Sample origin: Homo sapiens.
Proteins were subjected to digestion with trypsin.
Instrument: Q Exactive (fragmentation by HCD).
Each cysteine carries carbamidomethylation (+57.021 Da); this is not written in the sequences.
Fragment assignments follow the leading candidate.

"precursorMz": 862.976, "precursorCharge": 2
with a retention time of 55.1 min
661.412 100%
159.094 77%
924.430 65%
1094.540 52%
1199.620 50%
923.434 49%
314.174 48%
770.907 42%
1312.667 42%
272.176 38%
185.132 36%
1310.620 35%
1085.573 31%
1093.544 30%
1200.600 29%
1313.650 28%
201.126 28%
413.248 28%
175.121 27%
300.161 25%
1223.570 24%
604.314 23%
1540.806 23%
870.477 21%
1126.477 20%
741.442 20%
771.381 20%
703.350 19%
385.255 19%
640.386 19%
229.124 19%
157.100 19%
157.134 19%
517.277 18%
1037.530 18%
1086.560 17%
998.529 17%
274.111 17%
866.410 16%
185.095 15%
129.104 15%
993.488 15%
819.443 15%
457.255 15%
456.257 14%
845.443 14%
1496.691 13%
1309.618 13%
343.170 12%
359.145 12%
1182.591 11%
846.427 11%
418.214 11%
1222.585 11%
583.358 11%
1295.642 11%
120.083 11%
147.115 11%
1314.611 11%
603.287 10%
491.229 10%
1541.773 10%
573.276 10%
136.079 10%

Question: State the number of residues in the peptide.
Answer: 16 residues in total.

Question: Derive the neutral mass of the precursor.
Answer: 1723.937 Da, obtained as 2 × (m/z − 1.00728).

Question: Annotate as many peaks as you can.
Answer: 1199.620 y11; 314.174 b3; 770.907 y14^2; 1312.667 y12; 272.176 y2; 185.132 b2; 1085.573 y10; 413.248 b4; 175.121 y1; 1540.806 y14; 870.477 y8; 741.442 y7; 385.255 y3; 640.386 y6; 157.134 a2; 998.529 y9; 1182.591 y11-NH3; 1222.585 b12-NH3; 583.358 y5; 1295.642 y12-NH3

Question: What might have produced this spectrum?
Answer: ALEVLNSQETGPTLPR
Assignment confidence: 99%

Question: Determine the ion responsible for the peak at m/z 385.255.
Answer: What appears at m/z 385.255 is y3, namely the last 3 residues (LPR), charge 1+.

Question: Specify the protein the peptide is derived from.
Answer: Protein enabled homolog (ENAH, Q8N8S7), residues 107 to 122.